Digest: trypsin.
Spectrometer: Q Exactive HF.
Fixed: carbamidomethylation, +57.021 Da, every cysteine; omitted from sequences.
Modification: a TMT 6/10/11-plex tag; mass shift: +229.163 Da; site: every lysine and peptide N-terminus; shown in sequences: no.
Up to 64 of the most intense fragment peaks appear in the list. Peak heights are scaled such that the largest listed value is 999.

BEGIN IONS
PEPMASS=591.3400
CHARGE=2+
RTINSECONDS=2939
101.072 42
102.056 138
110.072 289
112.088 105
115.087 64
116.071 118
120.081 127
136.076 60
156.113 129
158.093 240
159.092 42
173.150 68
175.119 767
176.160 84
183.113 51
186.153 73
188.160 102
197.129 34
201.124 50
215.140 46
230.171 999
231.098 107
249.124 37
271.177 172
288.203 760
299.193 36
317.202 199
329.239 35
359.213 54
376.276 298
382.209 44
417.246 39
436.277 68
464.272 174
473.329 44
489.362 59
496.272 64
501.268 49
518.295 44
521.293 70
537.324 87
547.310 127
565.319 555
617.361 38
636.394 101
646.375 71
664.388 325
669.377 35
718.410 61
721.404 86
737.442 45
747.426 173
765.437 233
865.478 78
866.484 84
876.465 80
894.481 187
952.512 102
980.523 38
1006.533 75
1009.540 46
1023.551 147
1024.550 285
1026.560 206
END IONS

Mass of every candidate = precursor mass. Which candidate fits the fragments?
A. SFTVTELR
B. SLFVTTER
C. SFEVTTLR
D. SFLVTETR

(A)
Ion types: b and y; matched: 13 for A, 3 for B, 7 for C and 5 for D.

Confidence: 0.99
Peak labels: 102.06 (imm. E), 112.09 (imm. R-NH3), 120.08 (imm. F), 158.09 (y1-NH3), 175.12 (y1), 183.11 (int. TV-H2O), 201.12 (int. TV), 230.17 (tag ion), 231.10 (int. TE), 249.12 (int. FT), 271.18 (y2-NH3), 288.20 (y2), 317.20 (b1), 417.25 (y3), 436.28 (a2), 464.27 (b2), 501.27 (y4-NH3), 518.30 (y4), 537.32 (a3), 547.31 (b3-H2O), 565.32 (b3), 617.36 (y5), 636.39 (a4), 646.38 (b4-H2O), 664.39 (b4), 718.41 (y6), 737.44 (a5), 747.43 (b5-H2O), 765.44 (b5), 865.48 (y7), 866.48 (a6), 876.47 (b6-H2O), 894.48 (b6)